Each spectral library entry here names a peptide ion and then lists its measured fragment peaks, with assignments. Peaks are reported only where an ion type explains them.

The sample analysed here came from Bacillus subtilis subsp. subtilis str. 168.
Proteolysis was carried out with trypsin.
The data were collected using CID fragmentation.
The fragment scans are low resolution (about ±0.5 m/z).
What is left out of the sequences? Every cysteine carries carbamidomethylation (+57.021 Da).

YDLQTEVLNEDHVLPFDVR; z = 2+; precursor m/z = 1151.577
    [633.37] 830 <y5>
    [634.38] 148 <y5+i>
    [746.50] 666 <y6>
    [747.55] 154 <y6+i>
    [750.44] 55 <b6>
    [831.41] 52 <b7-H2O>
    [845.57] 168 <y7>
    [962.55] 43 <b8>
    [982.72] 398 <y8>
    [983.67] 163 <y8+i>
    [1012.93] 476 <y17(2+)>
    [1097.72] 201 <y9>
    [1098.74] 154 <y9+i>
    [1226.65] 119 <y10>
    [1320.80] 70 <b11>
    [1323.81] 56 <y11-NH3>
    [1340.84] 288 <y11>
    [1341.88] 162 <y11+i>
    [1453.84] 346 <y12>
    [1454.84] 174 <y12+i>
    [1457.83] 186 <b12>
    [1458.97] 91 <b12+i>
    [1528.85] 76 <a13>
    [1535.08] 41 <y13-H2O>
    [1553.03] 215 <y13>
    [1553.97] 91 <y13+i>
    [1556.85] 589 <b13>
    [1557.88] 426 <b13+i>
    [1652.00] 68 <b14-H2O>
    [1652.90] 142 <b14-NH3>
    [1654.01] 76 <b14-NH3+i>
    [1669.88] 999 <b14>
    [1670.99] 758 <b14+i>
    [1682.22] 99 <y14>
    [1782.99] 80 <y15>
    [1783.99] 65 <y15+i>
Chance of being right: 0.90

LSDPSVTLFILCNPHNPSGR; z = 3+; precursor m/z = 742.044
    [316.14] 57 <b3>
    [519.87] 76 <y9(2+)>
    [530.13] 36 <y5>
    [576.43] 101 <y10(2+)>
    [599.31] 102 <b6>
    [633.04] 71 <y11(2+)>
    [637.12] 300 <y17(3+)>
    [675.53] 202 <y18(3+)>
    [700.39] 48 <b7>
    [706.58] 217 <y12(2+)>
    [763.19] 155 <y13(2+)>
    [813.68] 422 <y14(2+)>
    [863.13] 82 <y15(2+)>
    [906.89] 116 <y16(2+)>
    [955.26] 999 <y17(2+)>
    [1012.79] 635 <y18(2+)>
    [1056.26] 234 <y19(2+)>
Chance of being right: 0.99

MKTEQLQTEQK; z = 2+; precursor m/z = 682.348
    [257.14] 36 <y2-H2O>
    [258.10] 67 <y2-NH3>
    [260.17] 160 <b2>
    [275.17] 59 <y2>
    [361.18] 44 <b3>
    [386.24] 39 <y3-H2O>
    [490.29] 97 <b4>
    [505.28] 303 <y4>
    [506.26] 54 <y4+i>
    [600.38] 65 <b5-H2O>
    [618.36] 76 <b5>
    [633.42] 177 <y5>
    [634.44] 37 <y5+i>
    [673.49] 999 <precursor-H2O(2+)>
    [713.52] 31 <b6-H2O>
    [714.35] 32 <b6-NH3>
    [731.53] 153 <b6>
    [746.44] 230 <y6>
    [841.55] 42 <b7-H2O>
    [856.59] 36 <y7-H2O>
    [859.49] 171 <b7>
    [874.48] 328 <y7>
    [875.46] 46 <y7+i>
    [942.58] 31 <b8-H2O>
    [960.62] 67 <b8>
    [985.56] 39 <y8-H2O>
    [1003.54] 312 <y8>
    [1004.56] 69 <y8+i>
    [1071.57] 69 <b9-H2O>
    [1086.61] 222 <y9-H2O>
    [1087.68] 112 <y9-H2O+i>
    [1089.51] 292 <b9>
    [1090.65] 52 <b9+i>
    [1104.63] 972 <y9>
    [1105.66] 189 <y9+i>
    [1200.57] 36 <b10-NH3>
    [1217.66] 157 <b10>
    [1218.75] 50 <b10+i>
Chance of being right: 0.99